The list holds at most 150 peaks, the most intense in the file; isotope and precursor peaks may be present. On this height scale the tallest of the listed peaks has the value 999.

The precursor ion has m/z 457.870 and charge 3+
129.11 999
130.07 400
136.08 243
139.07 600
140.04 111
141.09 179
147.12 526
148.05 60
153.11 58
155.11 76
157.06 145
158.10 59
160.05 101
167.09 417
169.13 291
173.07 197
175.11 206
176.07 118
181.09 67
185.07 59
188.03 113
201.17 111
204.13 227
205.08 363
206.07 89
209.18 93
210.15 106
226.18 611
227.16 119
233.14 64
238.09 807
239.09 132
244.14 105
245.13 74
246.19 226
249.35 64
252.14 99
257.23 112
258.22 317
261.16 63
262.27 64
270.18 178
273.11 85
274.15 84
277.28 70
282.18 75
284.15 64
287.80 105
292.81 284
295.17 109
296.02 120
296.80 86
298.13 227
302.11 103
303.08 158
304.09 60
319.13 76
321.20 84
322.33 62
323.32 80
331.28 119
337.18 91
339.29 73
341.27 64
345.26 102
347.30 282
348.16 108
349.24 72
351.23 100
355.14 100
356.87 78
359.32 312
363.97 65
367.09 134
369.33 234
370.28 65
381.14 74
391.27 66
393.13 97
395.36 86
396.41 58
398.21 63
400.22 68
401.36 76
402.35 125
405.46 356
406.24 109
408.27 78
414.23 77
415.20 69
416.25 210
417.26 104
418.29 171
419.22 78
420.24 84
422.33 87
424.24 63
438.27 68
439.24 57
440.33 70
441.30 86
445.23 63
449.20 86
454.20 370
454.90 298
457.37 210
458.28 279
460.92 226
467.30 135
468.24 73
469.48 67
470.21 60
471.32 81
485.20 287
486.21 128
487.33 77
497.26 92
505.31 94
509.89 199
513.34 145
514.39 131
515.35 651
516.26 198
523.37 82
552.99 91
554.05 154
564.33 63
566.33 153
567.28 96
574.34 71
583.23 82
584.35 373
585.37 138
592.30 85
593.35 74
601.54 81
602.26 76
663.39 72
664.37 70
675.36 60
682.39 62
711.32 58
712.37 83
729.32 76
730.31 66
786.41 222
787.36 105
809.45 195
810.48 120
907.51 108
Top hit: S[Phospho]PAEPKS[Phospho]PATVK
Assignment confidence: 0.99
Next best: none close
PTMs: phosphorylation on S1 and phosphorylation on S7 | Backbone bonds with an ion: 7 of 11 | Source protein: Neurofilament heavy polypeptide (Nefh, P19246) | Location: 577-588 | Order taken from the database: S1-E4, P5-K6
Peak annotations:
| m/z | ion |
|---|---|
| 129.11 | y(1)-H2O |
| 147.12 | y(1) |
| 167.09 | b(2)-H3PO4 |
| 238.09 | b(3)-H3PO4 |
| 246.19 | y(2) |
| 258.22 | y(5)^2 |
| 347.30 | y(3) |
| 367.09 | b(4)-H3PO4 |
| 405.46 | y(8)-H3PO4^2 or y(7)^2 |
| 418.29 | y(4) |
| 454.20 | y(8)^2 |
| 513.34 | b(9)^2 |
| 515.35 | y(5) |
| 516.26 | y(5) isotope |
| 682.39 | y(6) |
| 907.51 | y(8) |

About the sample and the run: Taxon: Mus musculus. Instrument used: Orbitrap Fusion Lumos. Low-resolution MS/MS; allow 0.5 m/z on fragment masses.